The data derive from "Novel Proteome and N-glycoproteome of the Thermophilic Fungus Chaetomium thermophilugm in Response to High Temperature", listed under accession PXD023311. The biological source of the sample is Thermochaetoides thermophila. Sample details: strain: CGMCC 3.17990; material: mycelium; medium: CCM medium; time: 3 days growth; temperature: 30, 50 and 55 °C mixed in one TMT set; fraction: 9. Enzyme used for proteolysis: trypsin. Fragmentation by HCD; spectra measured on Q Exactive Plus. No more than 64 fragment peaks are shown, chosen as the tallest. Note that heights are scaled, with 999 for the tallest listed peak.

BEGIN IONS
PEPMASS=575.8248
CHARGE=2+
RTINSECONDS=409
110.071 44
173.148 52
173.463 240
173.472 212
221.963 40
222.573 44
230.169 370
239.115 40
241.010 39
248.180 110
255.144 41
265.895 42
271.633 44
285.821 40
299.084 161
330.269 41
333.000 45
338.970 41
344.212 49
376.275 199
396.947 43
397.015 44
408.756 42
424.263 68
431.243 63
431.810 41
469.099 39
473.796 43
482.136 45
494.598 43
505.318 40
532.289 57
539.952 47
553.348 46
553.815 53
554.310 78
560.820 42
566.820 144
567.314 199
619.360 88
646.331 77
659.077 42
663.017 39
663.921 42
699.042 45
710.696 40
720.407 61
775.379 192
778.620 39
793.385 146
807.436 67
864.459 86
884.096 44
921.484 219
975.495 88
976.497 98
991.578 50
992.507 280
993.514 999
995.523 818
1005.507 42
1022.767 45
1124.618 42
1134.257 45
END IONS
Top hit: [TMT6plex]-GGSTNEK[TMT6plex]
Probability correct: 99%
Not ruled out: none in contention
Mods: a TMT 6/10/11-plex tag on the N-terminus and a TMT 6/10/11-plex tag on K7
Calculated monoisotopic mass: 1149.6395 Da
Cleavages seen: 6 of 6
Protein's organism: Chaetomium thermophilum
Assignments:
230.169 tag ion
376.275 y1
567.314 precursor-NH3²⁺
775.379 b6
566.820 precursor-H2O²⁺
619.360 y3
864.459 y6
646.331 b5
807.436 y5
431.243 b3
720.407 y4
532.289 b4
344.212 b2
505.318 y2